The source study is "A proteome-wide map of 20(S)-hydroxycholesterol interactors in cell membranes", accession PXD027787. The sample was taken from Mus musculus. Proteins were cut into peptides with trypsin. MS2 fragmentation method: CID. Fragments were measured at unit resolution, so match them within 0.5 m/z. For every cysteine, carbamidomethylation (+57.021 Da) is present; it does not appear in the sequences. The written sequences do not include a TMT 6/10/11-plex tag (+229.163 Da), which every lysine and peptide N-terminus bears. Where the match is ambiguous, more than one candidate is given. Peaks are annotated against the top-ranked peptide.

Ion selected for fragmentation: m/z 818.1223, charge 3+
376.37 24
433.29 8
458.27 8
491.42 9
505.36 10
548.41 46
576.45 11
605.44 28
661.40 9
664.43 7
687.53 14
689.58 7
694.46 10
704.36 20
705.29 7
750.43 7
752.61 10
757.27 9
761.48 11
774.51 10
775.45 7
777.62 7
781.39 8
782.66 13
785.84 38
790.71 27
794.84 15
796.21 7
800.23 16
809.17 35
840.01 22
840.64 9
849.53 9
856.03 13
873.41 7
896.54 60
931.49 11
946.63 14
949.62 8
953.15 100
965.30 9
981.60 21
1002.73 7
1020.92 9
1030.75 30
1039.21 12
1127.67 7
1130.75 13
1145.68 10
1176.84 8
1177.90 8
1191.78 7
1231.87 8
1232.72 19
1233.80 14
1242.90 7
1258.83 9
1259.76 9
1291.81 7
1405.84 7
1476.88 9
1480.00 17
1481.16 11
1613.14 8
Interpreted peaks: 376.37 y1 +K, 491.42 y2 +D, 548.41 y3 +G, 661.40 y4 +L, 774.51 y5 +L, 873.41 y6 +V, 796.21 y12^2, 1191.78 b10, 790.71 b13^2 +QIM[Oxidation], 840.01 b14^2 +V, 896.54 b15^2 +L, 953.15 b16^2 +L, 981.60 b17^2 +G, 1002.73 y7-H2O, 458.27 b2-H2O, 781.39 b13-H2O^2, 505.36 a3
Best match: FVGGSGQISEQIM[Oxidation]VLLGDK (highly likely, 90%)
Calculated monoisotopic mass: 2451.3449 Da | Precursor error: +0.1 ppm | Cleavages seen: 8 of 18 | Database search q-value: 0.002 | Taxon: Mus musculus